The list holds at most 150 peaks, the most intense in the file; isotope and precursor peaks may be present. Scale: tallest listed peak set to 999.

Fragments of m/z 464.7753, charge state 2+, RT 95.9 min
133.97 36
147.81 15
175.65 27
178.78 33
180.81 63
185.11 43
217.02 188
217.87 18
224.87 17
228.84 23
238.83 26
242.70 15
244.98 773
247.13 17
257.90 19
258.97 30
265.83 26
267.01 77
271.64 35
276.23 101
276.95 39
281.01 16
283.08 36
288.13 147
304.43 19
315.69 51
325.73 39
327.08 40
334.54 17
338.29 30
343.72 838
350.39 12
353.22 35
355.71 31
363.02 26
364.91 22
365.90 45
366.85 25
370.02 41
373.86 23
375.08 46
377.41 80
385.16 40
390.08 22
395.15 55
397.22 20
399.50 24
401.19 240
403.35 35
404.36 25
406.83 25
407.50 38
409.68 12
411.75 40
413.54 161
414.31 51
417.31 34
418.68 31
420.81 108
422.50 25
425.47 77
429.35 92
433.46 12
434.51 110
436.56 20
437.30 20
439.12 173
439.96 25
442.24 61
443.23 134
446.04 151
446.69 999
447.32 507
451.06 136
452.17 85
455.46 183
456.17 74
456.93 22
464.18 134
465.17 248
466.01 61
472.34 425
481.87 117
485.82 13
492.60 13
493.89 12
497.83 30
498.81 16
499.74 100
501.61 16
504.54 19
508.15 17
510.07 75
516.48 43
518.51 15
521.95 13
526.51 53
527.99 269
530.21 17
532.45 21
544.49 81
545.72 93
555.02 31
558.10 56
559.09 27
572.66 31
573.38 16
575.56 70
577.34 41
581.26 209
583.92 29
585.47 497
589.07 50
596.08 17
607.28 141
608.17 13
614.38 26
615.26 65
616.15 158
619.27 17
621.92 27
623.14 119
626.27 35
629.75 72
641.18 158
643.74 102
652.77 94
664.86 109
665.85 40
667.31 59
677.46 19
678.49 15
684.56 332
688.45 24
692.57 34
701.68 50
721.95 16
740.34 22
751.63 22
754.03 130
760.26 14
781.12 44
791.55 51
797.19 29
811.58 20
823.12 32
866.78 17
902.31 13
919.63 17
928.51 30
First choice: DEVLAILR [secure]
Molecular formula: C41H73N11O13
Precursor mass error: -3.1 ppm
Matched intensity: 27%
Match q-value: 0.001
Precursor neutral mass: 927.536 Da
Identified fragments:
m/z 288.13: y2
m/z 401.19: y3
m/z 472.34: y4
m/z 585.47: y5
m/z 684.56: y6
m/z 244.98: b2
m/z 527.99: b5
m/z 641.18: b6
m/z 439.12: b4-H2O
m/z 623.14: b6-H2O
m/z 217.02: a2
m/z 439.96: b4-H2O iso1

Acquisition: Sample species: Desulfovibrio falkowii. Cell pellets sonicated; 10 µg protein on C18 Empore stage-tip, DTT reduction, alkylation, on-tip trypsin digestion; nanoLC (Magic C18AQ) with LTQ-Orbitrap XL, label-free. Sample conditions: strain: G11 (DSM 7057); material: cells; medium: heterotrophic (acetate/H2/CO2/sulphate); time: late exponential phase. Protease: trypsin. The data were collected using CID fragmentation. Expect fragment mass errors of up to 0.5 m/z.